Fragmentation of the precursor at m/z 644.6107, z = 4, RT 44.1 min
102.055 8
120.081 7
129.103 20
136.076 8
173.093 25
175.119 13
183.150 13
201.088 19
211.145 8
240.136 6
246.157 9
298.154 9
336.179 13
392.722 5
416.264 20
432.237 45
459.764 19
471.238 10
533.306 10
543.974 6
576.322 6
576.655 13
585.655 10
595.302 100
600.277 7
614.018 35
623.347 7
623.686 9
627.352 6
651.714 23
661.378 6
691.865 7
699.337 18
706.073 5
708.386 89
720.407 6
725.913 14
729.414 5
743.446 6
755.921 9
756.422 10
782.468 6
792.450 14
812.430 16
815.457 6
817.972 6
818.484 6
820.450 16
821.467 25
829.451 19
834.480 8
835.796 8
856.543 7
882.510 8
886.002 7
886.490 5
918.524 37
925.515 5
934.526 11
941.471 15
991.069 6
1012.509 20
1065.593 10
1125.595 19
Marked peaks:
102.055: E immonium
120.081: F immonium
136.076: Y immonium
173.093: a2
175.119: y1
183.150: int. PL-28
201.088: b2
211.145: int. PL
246.157: y2
298.154: y4^2
432.237: y3
459.764: y7^2
471.238: b8^2
533.306: y8^2
576.322: int. LLYW
585.655: b15^3
595.302: y4
600.277: b5
623.347: b16^3
623.686: b16^3 M+1
627.352: b11^2
691.865: b12^2
699.337: b6
708.386: y5
725.913: y11^2
755.921: b13^2
756.422: b13^2 M+1
782.468: y12^2
792.450: y19^3
812.430: b7
817.972: y13^2
820.450: b14-18^2
821.467: y6
829.451: b14^2
882.510: y14^2
918.524: y7
925.515: b16-18^2
934.526: b16^2
941.471: b8
991.069: b17^2
1012.509: b9
1065.593: y8
1125.595: b10
Sequence: AEENRVIEAIKEKFPLLYWAR, secure, 99%
Modified residues: none
Formula: C120H187N31O32
Bonds covered: 17 of 20
Species: Nitratidesulfovibrio vulgaris
Precursor neutral mass: 2574.414 Da

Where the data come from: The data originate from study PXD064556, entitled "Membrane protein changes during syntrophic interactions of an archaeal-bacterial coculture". The study covers Nitratidesulfovibrio vulgaris str. Hildenborough and Methanococcus maripaludis S2. enzyme=trypsin. The mass spectrometer used was Orbitrap Exploris 480, with HCD as the fragmentation method.